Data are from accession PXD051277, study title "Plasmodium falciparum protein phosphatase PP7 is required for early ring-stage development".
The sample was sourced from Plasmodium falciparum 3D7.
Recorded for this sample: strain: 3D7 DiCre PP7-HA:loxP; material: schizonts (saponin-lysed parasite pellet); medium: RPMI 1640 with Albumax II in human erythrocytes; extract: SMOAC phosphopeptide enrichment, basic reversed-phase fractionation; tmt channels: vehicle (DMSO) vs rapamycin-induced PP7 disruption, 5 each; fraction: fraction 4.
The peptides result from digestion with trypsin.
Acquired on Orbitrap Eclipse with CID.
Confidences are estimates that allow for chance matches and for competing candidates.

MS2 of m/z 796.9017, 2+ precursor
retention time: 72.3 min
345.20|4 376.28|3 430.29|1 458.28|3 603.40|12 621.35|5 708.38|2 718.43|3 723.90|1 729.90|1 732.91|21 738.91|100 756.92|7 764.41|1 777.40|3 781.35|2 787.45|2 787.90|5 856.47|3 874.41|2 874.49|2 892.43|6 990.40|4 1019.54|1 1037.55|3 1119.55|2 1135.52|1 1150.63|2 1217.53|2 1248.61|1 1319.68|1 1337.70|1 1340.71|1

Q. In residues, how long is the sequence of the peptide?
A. The peptide has 9 residues.

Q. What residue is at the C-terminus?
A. Lysine, written K.

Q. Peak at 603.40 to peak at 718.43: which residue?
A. The two peaks differ by 115.03; this matches aspartate (D), residue mass 115.03.

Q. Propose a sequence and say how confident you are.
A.
#1 (+229.16)-DIYSS(+79.97)DNIK(+229.16): 98%

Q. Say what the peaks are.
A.
m/z 345.20: b1
m/z 376.28: y1
m/z 430.29: a2
m/z 458.28: b2
m/z 603.40: y3
m/z 621.35: b3
m/z 708.38: b4
m/z 718.43: y4
m/z 777.40: b5-98
m/z 787.45: y5-98
m/z 787.90: prec-18^2
m/z 874.49: y6-98
m/z 892.43: b6-98
m/z 990.40: b6
m/z 1037.55: y7-98
m/z 1119.55: b8-98
m/z 1135.52: y7
m/z 1150.63: y8-98
m/z 1217.53: b8
m/z 1248.61: y8

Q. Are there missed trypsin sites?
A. Missed cleavages: none.